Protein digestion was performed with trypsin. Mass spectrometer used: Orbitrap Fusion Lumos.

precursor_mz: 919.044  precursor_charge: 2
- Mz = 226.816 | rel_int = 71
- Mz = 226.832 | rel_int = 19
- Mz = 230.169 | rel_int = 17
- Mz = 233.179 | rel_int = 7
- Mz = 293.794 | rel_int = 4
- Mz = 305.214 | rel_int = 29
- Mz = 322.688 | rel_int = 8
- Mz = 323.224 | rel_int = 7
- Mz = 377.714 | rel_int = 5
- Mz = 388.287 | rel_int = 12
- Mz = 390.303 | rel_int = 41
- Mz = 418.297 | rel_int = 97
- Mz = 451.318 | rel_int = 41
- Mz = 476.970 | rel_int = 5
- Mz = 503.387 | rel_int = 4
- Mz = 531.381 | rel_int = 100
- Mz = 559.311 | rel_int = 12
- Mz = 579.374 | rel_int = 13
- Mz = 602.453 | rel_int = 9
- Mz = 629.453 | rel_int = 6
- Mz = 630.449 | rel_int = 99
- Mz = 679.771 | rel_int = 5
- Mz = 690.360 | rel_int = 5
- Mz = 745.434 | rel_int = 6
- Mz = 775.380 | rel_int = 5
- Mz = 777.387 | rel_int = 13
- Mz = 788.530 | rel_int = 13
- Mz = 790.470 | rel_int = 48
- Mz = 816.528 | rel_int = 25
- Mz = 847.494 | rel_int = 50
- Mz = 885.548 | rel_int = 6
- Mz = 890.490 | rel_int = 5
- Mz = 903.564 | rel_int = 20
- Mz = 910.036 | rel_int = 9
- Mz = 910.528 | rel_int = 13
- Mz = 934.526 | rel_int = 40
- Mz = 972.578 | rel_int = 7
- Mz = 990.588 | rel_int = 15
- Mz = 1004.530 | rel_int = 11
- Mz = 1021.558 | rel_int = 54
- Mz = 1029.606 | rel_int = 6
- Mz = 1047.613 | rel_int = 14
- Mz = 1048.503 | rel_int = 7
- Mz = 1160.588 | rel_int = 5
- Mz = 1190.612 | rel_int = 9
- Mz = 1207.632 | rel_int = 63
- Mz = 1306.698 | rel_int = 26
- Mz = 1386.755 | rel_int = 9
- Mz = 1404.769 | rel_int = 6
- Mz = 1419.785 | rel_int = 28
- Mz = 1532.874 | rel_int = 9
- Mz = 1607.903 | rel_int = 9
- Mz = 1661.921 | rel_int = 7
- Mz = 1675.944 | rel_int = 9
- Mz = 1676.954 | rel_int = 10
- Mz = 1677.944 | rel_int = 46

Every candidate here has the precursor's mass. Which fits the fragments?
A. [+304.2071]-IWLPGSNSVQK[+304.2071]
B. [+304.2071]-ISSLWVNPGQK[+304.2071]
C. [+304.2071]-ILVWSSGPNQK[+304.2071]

Result: C, [+304.2071]-ILVWSSGPNQK[+304.2071]. How many b and y ions match? 5 for A, 7 for B and 17 for C.

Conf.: secure, 99%
Peak annotations: b2 (531.381) | b3 (630.449) | b1 (418.297) | y8 (1207.632) | y7 (1021.558) | y5 (847.494) | y4 (790.470) | y1 (451.318) | a1 (390.303) | y6 (934.526) | intact tag (305.214) | y10 (1419.785) | y9 (1306.698) | b4 (816.528) | b5 (903.564) | b6 (990.588) | b7 (1047.613) | y2 (579.374) | parent-NH3^2 (910.528) | a4 (788.530) | y7-NH3 (1004.530) | a3 (602.453) | b10 (1386.755) | y8-NH3 (1190.612) | parent-H2O^2 (910.036) | b6-H2O (972.578) | b5-H2O (885.548) | b7-H2O (1029.606) | a2 (503.387)